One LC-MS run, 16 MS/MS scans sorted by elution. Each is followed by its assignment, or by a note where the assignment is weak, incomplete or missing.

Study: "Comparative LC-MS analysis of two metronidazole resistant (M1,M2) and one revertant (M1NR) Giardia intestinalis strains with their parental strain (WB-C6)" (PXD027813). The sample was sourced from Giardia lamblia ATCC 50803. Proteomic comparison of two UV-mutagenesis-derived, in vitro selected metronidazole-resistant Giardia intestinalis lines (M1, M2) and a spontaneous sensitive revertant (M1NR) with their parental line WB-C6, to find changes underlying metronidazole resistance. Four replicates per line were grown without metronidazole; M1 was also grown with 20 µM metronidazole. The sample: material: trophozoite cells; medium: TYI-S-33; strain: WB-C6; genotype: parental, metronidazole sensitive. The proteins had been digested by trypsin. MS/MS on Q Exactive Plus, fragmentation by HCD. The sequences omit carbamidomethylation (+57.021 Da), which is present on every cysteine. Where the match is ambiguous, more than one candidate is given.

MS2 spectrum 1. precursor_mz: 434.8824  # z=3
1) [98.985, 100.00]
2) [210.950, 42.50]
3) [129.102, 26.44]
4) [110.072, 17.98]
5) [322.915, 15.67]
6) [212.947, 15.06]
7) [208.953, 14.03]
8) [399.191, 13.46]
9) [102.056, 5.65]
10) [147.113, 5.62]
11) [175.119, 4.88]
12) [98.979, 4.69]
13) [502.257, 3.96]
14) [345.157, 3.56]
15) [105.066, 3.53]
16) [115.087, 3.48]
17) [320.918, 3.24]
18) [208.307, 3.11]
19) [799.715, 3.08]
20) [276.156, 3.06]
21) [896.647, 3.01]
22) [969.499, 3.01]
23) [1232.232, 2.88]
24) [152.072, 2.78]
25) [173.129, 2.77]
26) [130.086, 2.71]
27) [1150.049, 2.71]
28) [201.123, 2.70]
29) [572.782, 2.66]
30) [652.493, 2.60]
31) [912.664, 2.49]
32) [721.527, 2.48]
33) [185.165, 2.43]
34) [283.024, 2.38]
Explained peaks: nothing assigned
First choice: none found
Observed mass: 1301.625 Da

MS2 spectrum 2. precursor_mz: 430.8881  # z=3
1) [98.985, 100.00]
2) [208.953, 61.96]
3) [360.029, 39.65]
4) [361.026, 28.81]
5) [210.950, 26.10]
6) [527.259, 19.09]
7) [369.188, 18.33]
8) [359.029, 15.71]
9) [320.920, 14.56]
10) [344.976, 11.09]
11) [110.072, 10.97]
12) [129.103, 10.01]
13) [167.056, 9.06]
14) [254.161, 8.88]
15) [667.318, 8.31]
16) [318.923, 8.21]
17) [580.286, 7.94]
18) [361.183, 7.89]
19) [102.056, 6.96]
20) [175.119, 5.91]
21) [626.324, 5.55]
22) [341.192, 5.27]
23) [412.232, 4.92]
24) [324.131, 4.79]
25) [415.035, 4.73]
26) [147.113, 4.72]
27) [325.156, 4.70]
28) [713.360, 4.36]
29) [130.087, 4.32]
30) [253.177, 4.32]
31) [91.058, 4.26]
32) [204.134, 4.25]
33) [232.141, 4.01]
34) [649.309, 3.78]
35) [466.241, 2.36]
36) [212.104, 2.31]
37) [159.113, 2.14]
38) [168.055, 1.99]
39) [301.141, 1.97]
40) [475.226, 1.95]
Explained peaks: nothing assigned
First choice: not identified
Observed mass: 1289.642 Da
Several fragments fit a peptide of similar m/z: RPDPNSVDAHGK, charge 3, m/z 431.55; its peaks: y(1) 147.11, y(2) 204.13, b(2) 254.16, y(3) 341.19, b(3) 369.19, y(4) 412.23, b(4) 466.24, y(5) 527.26, b(5) 580.29, y(6) 626.32, b(6) 667.32, y(7) 713.36

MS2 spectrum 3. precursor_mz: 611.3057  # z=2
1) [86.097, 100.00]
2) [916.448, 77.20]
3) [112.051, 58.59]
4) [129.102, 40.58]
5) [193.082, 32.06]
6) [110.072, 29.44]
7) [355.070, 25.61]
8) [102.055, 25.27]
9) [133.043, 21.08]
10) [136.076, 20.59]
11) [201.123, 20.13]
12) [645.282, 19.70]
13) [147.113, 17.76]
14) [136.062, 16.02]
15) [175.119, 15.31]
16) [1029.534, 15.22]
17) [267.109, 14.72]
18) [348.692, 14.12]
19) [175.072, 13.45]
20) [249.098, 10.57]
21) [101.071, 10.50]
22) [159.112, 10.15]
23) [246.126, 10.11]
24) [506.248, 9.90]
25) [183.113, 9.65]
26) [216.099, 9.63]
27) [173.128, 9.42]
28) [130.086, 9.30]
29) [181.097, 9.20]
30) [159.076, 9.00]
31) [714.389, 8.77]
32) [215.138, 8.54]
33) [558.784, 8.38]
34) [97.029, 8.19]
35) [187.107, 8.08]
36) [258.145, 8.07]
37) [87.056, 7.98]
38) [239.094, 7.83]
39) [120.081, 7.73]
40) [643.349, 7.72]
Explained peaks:
ion	m/z
y(2) +SS	193.08
b(6)	643.35
b(7) +A	714.39
b(9) +SD	916.45
b(10) +I	1029.53
b(11)++ +S	558.78
y(2)-H2O	175.07
b(7)-H2O++	348.69
L/I immonium	86.10
N immonium	87.06
First choice: RLANSTASDISS (confidence 80%)
Observed mass: 1220.597 Da

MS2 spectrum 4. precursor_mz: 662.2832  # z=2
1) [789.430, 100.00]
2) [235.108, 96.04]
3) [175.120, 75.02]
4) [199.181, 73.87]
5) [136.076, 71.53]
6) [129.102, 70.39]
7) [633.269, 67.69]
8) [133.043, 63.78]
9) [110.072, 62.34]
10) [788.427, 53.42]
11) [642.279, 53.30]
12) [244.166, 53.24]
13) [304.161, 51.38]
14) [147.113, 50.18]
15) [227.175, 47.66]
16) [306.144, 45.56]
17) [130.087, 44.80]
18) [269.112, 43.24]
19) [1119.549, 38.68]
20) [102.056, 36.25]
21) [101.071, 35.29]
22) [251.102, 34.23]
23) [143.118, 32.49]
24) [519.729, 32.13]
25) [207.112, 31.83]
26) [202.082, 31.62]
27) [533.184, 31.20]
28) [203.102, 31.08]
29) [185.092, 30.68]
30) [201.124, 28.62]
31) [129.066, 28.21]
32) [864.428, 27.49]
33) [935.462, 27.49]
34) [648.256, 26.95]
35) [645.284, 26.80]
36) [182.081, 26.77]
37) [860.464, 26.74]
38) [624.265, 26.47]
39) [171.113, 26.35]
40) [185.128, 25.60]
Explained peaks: nothing assigned
First choice: unknown
Observed mass: 1322.552 Da

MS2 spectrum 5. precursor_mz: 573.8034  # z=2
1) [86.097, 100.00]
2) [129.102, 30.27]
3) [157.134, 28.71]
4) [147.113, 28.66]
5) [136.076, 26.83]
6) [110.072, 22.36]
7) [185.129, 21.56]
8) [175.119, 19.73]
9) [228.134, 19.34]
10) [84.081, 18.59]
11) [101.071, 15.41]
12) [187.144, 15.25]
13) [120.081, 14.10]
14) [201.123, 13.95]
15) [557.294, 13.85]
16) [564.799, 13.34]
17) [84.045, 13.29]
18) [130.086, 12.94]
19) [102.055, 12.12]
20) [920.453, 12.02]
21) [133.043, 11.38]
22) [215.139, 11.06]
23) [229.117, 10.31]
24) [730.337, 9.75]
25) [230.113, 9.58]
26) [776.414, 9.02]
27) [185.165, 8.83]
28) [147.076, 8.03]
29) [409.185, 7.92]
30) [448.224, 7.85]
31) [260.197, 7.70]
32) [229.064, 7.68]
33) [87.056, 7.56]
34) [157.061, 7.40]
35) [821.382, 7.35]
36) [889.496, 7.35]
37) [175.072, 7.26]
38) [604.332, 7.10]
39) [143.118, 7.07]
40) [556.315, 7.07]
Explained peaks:
ion	m/z
y(1) +K	147.11
y(8)	776.41
y(9) +L	889.50
y(1)-H2O	129.10
y(1)-NH3	130.09
a(1)	101.07
a(2)	230.11
precursor-H2O++	564.80
E-H2O immonium	84.05
K-NH3 immonium	84.08
L/I immonium	86.10
E immonium	102.06
First choice: QELGASLATEK (confidence 75%)
Observed mass: 1145.592 Da

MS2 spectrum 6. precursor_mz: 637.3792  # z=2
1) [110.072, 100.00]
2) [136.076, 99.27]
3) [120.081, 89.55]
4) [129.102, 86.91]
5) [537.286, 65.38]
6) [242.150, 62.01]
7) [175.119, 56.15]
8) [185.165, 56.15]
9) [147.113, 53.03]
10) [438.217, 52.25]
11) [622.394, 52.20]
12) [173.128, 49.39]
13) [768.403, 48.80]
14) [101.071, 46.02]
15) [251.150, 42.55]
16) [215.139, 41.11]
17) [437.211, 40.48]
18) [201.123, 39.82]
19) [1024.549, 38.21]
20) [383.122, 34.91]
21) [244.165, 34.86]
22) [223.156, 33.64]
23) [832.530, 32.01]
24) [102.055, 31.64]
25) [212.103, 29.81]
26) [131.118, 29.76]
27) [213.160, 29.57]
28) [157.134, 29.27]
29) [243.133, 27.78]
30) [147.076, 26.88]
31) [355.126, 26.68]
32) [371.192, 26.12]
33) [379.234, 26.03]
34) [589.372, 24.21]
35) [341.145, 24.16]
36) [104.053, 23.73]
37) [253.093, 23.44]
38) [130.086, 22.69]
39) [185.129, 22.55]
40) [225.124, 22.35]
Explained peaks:
ion	m/z
y(1) +K	147.11
y(2) +P	244.17
y(6)	622.39
y(8) +PL	832.53
b(2) +LQ	242.15
b(3) +E	371.19
y(1)-H2O	129.10
y(1)-NH3	130.09
b(2)-NH3	225.12
Q immonium	101.07
E immonium	102.06
First choice: LQEAPLPPAIPK (confidence 90%)
Observed mass: 1272.744 Da

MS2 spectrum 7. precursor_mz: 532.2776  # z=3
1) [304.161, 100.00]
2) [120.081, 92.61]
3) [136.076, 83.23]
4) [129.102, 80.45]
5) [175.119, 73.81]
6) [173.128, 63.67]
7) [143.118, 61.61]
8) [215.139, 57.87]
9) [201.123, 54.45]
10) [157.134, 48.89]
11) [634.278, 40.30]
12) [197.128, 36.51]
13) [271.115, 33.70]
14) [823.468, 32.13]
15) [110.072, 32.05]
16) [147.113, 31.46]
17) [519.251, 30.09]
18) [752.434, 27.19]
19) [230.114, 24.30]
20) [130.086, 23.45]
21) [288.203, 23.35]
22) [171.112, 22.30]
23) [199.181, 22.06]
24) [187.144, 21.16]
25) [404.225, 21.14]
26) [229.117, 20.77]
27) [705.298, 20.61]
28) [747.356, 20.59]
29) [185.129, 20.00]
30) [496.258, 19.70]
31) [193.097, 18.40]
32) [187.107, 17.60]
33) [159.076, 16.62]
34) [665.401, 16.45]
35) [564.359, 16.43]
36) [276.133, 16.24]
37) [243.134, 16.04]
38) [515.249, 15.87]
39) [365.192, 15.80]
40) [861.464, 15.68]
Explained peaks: nothing assigned
First choice: unknown
Observed mass: 1593.811 Da

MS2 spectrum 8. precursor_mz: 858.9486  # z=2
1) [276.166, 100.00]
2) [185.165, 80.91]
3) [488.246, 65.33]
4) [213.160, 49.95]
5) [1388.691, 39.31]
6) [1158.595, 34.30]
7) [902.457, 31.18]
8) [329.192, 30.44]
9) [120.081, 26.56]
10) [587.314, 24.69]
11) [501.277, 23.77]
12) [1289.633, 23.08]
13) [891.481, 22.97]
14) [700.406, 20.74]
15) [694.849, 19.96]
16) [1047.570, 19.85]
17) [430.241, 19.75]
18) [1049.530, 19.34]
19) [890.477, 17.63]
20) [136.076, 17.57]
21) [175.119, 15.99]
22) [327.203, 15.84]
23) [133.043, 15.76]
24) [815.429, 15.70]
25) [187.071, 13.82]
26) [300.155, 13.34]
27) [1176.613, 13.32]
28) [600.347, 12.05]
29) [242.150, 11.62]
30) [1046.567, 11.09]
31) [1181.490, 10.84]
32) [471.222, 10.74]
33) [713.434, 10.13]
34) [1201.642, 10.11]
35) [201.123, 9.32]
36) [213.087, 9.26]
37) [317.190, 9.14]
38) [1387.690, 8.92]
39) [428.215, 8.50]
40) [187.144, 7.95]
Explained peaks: nothing assigned
First choice: unidentified
Observed mass: 1715.883 Da

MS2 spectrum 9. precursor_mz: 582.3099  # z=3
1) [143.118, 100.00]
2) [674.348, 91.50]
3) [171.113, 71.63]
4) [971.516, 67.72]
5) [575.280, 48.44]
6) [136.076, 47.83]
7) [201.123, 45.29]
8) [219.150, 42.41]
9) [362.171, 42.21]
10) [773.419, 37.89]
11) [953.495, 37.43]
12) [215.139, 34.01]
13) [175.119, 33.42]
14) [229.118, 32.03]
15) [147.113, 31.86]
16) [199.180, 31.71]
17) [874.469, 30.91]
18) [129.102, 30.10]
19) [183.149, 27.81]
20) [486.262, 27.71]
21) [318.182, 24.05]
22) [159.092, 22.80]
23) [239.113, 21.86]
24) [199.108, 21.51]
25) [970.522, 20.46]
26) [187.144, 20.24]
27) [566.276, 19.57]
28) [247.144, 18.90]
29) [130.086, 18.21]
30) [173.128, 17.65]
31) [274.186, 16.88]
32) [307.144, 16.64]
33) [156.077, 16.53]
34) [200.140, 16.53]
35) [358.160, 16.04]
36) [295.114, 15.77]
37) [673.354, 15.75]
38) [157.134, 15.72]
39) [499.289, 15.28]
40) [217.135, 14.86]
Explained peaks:
ion	m/z
y(1) +R	175.12
b(9)	971.52
b(9)-H2O	953.50
a(2)	157.13
First choice: ALILDMVSQELDELR (confidence 20%) / PTSSLITKPNETEAQK via the M+1 peak (confidence 10%)
Another sequence also explains some of the peaks.
Observed mass: 1743.908 Da

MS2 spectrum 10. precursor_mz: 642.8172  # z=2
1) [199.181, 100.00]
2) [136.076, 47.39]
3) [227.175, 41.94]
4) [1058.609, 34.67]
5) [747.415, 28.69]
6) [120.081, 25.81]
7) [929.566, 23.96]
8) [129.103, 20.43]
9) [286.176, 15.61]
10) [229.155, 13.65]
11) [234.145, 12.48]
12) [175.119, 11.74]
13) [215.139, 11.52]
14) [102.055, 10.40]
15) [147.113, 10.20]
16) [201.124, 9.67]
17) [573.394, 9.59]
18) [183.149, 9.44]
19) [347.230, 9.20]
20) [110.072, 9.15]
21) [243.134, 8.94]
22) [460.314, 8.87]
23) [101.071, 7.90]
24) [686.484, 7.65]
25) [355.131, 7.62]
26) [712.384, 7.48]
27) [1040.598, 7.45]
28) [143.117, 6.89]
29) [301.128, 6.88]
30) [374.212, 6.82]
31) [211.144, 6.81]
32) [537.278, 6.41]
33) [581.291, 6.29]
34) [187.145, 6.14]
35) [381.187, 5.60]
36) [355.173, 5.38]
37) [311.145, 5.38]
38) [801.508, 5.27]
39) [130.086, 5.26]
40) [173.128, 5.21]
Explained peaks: nothing assigned
First choice: unidentified
Observed mass: 1283.620 Da

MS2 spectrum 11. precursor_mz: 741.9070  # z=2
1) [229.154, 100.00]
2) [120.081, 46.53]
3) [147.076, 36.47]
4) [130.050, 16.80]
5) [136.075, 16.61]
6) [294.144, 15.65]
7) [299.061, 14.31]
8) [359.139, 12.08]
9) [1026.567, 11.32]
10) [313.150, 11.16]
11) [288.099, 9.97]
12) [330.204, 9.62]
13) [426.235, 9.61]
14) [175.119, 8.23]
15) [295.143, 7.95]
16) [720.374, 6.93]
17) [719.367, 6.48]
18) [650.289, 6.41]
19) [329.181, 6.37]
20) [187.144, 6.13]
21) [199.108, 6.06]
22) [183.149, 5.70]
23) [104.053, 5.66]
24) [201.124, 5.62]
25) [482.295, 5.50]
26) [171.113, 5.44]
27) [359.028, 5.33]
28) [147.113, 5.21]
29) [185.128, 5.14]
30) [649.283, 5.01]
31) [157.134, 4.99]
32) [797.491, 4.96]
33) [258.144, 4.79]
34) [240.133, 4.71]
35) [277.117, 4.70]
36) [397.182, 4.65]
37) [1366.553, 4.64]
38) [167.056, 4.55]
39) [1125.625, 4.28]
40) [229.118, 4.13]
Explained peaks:
ion	m/z
y(1) +K	147.11
Y immonium	136.08
First choice: ELLRRYYIDNK (confidence 35%)
Observed mass: 1481.799 Da

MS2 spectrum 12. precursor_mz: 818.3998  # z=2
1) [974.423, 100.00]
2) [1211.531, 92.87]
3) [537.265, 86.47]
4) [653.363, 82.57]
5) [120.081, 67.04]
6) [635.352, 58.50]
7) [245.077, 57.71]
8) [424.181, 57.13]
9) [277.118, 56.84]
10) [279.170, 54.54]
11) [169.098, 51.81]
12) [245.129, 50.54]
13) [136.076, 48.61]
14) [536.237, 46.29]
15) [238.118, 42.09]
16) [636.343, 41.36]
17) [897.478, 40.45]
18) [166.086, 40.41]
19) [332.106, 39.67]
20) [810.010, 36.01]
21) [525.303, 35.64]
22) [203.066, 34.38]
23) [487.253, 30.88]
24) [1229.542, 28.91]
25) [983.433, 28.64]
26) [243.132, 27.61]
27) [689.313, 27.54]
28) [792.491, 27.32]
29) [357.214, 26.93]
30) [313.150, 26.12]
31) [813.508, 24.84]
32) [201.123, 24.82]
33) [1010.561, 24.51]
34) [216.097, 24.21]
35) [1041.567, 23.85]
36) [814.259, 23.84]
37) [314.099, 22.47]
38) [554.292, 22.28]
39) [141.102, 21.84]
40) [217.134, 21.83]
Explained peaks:
ion	m/z
y(1) +F	166.09
y(8)	983.43
b(3) +QPS	313.15
b(5) +QL	554.29
b(6) +V	653.36
b(8) +PF	897.48
b(9) +I	1010.56
y(2)-H2O	277.12
b(4)-NH3	424.18
b(5)-NH3	537.27
b(6)-H2O	635.35
b(6)-NH3	636.34
internal-ESD-H2O	314.10
internal-ESD	332.11
internal-PFIE	487.25
internal-PSQLV	525.30
internal-PFIESD	689.31
F immonium	120.08
First choice: QPSQLVPFIESDEF (confidence 90%)
Observed mass: 1634.785 Da

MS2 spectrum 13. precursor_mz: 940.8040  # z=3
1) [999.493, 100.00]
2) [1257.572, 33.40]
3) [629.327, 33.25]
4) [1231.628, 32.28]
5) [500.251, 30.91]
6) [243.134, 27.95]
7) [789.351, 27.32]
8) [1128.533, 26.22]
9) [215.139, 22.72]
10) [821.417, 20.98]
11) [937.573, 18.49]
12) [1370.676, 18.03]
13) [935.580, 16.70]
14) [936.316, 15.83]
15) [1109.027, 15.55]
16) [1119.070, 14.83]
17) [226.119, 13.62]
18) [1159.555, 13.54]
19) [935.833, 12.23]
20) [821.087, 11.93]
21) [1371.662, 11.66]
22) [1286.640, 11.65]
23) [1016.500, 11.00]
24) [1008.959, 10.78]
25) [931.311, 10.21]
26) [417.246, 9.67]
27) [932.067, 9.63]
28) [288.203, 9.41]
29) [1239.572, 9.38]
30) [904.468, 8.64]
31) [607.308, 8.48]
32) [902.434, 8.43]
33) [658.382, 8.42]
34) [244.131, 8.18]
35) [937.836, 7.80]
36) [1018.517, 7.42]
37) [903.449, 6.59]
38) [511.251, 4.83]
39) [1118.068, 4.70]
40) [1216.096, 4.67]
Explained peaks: nothing assigned
First choice: no confident match
Observed mass: 2819.390 Da

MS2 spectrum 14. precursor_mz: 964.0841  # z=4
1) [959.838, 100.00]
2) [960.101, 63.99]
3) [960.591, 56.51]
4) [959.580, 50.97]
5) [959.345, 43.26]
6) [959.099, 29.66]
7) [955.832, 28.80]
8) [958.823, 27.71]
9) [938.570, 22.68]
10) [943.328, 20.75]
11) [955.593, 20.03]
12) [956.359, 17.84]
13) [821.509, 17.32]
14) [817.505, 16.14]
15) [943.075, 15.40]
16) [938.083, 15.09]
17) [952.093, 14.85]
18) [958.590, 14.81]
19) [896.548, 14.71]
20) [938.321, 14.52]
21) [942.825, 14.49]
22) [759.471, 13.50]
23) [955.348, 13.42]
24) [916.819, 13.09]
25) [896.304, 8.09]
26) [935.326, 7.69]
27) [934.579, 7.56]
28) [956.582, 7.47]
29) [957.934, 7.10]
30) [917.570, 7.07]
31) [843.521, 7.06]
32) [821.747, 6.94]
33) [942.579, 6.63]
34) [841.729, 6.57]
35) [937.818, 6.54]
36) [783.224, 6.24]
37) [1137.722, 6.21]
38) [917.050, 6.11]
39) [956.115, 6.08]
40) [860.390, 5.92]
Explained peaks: nothing assigned
First choice: no peptide assigned
Observed mass: 3852.307 Da

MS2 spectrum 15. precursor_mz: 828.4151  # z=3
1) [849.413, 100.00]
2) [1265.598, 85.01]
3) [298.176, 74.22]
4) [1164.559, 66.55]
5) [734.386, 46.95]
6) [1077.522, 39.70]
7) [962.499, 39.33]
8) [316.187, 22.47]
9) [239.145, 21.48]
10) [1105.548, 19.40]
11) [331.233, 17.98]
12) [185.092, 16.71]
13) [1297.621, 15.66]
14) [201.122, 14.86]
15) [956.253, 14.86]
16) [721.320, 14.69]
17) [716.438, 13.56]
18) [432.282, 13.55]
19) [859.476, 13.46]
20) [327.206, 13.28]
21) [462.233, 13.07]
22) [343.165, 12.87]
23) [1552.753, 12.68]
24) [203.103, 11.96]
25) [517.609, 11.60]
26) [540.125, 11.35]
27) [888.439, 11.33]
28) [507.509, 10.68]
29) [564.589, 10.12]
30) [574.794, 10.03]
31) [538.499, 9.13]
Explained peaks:
ion	m/z
y(3) +AIK	331.23
y(4) +T	432.28
y(7) +GNM	734.39
y(8) +D	849.41
y(9) +L	962.50
y(10) +D	1077.52
y(11) +S	1164.56
y(12) +T	1265.60
b(2) +TT	203.10
b(3) +L	316.19
b(10)	1105.55
b(2)-H2O	185.09
b(3)-H2O	298.18
internal-NSFL	462.23
First choice: TTLVNSFLNDITSDLDGNMTAIK (confidence 99%)
Observed mass: 2482.223 Da

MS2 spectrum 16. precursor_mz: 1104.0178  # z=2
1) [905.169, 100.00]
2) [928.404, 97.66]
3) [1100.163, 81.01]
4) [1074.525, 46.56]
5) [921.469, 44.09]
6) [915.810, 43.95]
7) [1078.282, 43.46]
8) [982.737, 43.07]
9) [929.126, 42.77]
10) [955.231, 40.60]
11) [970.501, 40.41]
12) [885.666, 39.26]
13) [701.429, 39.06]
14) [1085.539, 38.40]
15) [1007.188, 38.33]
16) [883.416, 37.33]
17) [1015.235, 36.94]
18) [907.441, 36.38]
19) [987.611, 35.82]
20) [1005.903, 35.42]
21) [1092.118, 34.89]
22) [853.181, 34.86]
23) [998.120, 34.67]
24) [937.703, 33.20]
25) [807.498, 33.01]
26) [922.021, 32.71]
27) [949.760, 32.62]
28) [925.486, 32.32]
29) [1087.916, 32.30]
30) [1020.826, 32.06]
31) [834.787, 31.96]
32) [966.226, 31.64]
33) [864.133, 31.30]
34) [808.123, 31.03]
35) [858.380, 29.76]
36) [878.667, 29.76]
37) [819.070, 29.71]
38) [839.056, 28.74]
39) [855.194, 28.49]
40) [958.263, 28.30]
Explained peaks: nothing assigned
First choice: not identified
Observed mass: 2206.021 Da